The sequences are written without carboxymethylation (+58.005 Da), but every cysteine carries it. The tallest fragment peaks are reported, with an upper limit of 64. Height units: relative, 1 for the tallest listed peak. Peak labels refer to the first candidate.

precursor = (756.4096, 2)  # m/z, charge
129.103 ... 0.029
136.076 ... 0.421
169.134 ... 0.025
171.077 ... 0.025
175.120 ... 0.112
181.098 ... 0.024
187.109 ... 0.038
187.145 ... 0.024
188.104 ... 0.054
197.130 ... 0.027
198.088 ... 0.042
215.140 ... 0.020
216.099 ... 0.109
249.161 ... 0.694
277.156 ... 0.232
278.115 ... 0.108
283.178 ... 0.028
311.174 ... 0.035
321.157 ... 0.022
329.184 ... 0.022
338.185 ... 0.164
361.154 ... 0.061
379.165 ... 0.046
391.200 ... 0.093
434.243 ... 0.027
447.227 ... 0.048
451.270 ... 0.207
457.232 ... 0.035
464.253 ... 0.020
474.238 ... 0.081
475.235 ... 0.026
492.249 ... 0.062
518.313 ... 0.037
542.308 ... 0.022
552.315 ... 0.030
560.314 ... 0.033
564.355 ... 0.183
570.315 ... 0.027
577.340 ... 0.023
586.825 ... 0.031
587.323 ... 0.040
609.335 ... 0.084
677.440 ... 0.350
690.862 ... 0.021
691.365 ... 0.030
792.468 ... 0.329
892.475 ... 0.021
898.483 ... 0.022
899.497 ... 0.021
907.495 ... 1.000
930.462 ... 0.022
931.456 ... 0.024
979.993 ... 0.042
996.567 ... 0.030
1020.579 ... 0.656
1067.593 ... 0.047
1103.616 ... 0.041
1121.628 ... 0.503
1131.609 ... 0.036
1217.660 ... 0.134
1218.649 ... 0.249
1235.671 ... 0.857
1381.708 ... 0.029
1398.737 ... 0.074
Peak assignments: Imm-Y 136.076, y1 175.120, TL-CO internal 187.145, NT-CO internal 188.104, TL-H2O internal 197.130, NT-H2O internal 198.088, TL internal 215.140, NT internal 216.099, a2 249.161, b2 277.156, YN internal 278.115, NTL-H2O internal 311.174, y2-NH3 321.157, NTL internal 329.184, y2 338.185, YNT-H2O internal 361.154, YNT internal 379.165, b3 391.200, y3-NH3 434.243, y3 451.270, LDDL internal 457.232, a4 464.253, b4-H2O 474.238, b4 492.249, y9-H2O^2 552.315, y4 564.355, b5-H2O 587.323, y10-H2O^2 609.335, y5 677.440, y11-H2O^2 690.862, y11-NH3^2 691.365, y6 792.468, y7 907.495, b8-H2O 930.462, b8-NH3 931.456, y8 1020.579, y9-H2O 1103.616, y9 1121.628, y10-H2O 1217.660, y10-NH3 1218.649, y10 1235.671, y11-NH3 1381.708, y11 1398.737
Proposed peptides:
- LYNTLDDLLLYR | 0.99
Elemental formula: C70H110N16O21
Monoisotopic mass: 1510.8031 Da
Error: +1.0 ppm
Share of listed intensity explained: 92%
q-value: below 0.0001
Observed mass: 1510.805 Da
Stretches of unproven order: none

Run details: Sample: Sus scrofa. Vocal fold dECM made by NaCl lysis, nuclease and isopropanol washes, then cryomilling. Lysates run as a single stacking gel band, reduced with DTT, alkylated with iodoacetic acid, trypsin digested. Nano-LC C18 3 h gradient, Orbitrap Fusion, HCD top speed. Digestion protease: trypsin. Instrument: Orbitrap Fusion.